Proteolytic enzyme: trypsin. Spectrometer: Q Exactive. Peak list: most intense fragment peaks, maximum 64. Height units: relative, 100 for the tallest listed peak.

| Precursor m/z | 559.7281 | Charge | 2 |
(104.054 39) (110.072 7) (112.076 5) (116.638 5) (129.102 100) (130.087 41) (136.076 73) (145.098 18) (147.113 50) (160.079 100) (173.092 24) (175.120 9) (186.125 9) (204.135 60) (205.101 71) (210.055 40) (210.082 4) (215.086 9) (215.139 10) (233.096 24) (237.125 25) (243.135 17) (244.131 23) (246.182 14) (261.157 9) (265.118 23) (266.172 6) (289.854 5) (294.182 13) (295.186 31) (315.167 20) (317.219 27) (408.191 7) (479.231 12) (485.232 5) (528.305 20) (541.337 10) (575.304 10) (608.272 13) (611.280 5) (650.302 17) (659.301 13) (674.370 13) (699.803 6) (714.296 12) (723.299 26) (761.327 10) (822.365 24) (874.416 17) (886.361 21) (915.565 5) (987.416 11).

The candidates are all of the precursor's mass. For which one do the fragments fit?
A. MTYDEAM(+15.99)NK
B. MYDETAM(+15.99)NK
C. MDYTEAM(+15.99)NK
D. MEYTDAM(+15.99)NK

A, sequence MTYDEAM(+15.99)NK.

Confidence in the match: high, 99%
Ion assignments: 104.05 [imm(M)]; 129.10 [y1-H2O]; 130.09 [y1-NH3]; 136.08 [imm(Y)]; 147.11 [y1]; 205.10 [a2]; 215.09 [b2-H2O]; 233.10 [b2]; 244.13 [y2-NH3]; 261.16 [y2]; 408.19 [y3]; 479.23 [y4]; 608.27 [y5]; 659.30 [y6-CH4SO]; 723.30 [y6]; 822.37 [y7-CH4SO]; 886.36 [y7]; 987.42 [y8]